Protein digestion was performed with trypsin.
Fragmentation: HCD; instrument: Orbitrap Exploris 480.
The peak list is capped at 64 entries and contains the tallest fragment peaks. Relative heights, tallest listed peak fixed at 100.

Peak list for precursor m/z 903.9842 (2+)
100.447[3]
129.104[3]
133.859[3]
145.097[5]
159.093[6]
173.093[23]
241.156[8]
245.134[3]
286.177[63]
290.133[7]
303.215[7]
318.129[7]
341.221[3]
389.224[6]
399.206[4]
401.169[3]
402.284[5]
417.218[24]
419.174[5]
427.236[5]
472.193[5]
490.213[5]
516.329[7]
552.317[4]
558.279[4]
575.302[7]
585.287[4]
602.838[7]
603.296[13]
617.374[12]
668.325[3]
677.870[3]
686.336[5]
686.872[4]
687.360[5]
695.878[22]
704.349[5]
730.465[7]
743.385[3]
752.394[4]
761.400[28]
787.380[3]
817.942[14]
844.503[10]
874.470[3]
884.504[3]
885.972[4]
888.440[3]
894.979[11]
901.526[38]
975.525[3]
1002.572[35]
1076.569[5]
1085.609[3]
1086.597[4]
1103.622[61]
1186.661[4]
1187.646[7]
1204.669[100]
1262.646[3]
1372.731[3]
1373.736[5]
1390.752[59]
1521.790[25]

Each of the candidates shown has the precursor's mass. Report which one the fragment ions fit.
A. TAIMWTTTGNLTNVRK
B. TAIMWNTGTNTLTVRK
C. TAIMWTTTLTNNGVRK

Selected: A, TAIMWTTTGNLTNVRK. How many b and y ions match? 22 for A, 13 for B and 18 for C.

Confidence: very strong, 99%
Fragment assignments:
- y2, 303.215
- y3, 402.284
- y4, 516.329
- y5, 617.374
- y6, 730.465
- y7, 844.503
- y8, 901.526
- y9, 1002.572
- y10, 1103.622
- y10 2+, 552.317
- y11, 1204.669
- y11 2+, 602.838
- y12, 1390.752
- y12 2+, 695.878
- y13, 1521.790
- y13 2+, 761.400
- y14 2+, 817.942
- b2, 173.093
- b3, 286.177
- b4, 417.218
- b5, 603.296
- b6, 704.349
- y1-H2O, 129.104
- y8-NH3, 884.504
- y10-H2O, 1085.609
- y10-NH3, 1086.597
- y11-H2O, 1186.661
- y11-NH3, 1187.646
- y12-H2O, 1372.731
- y12-H2O 2+, 686.872
- y12-NH3 2+, 687.360
- y13-H2O 2+, 752.394
- b4-H2O, 399.206
- b5-H2O, 585.287
- b6-H2O, 686.336
- b7-H2O, 787.380
- b8-H2O, 888.440
- a2, 145.097
- a4, 389.224
- a5, 575.302
- p-H2O 2+, 894.979
- internal-IM, 245.134
- internal-MW-CO, 290.133
- internal-MW, 318.129
- internal-MWT-H2O, 401.169
- internal-MWT, 419.174
- imm W, 159.093